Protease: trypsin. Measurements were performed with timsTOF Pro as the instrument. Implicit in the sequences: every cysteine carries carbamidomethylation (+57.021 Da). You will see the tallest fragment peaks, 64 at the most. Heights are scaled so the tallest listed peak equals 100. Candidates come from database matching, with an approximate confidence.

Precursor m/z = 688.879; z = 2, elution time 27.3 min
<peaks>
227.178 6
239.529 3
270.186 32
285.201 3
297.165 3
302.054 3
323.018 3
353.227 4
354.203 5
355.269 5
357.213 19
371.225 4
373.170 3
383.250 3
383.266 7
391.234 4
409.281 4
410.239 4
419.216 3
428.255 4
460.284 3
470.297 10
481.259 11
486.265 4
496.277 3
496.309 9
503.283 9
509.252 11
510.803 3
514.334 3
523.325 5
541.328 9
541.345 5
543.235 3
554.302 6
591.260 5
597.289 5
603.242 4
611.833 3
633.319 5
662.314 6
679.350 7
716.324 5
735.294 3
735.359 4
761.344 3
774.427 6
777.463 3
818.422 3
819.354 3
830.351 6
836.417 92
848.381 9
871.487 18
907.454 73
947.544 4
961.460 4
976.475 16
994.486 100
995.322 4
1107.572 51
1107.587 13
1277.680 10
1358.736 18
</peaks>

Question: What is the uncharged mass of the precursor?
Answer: 1375.743 Da; that is (m/z − 1.00728) times 2.

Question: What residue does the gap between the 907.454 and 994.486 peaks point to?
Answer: The difference is 87.032, which corresponds to serine (S), residue mass 87.032.

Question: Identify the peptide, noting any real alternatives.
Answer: VGILSAFGEENLK 99%

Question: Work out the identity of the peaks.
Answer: {"994.486": "y9", "836.417": "y7", "907.454": "y8", "1107.572": "y10", "357.213": "y3-NH3", "976.475": "y9-H2O", "1277.680": "y12", "470.297": "b5", "503.283": "y4", "383.266": "b4", "227.178": "internal IL", "355.269": "a4", "523.325": "b6-H2O"}

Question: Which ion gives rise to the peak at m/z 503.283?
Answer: The peak at m/z 503.283 is y4: the last 4 residues (ENLK), charge 1+.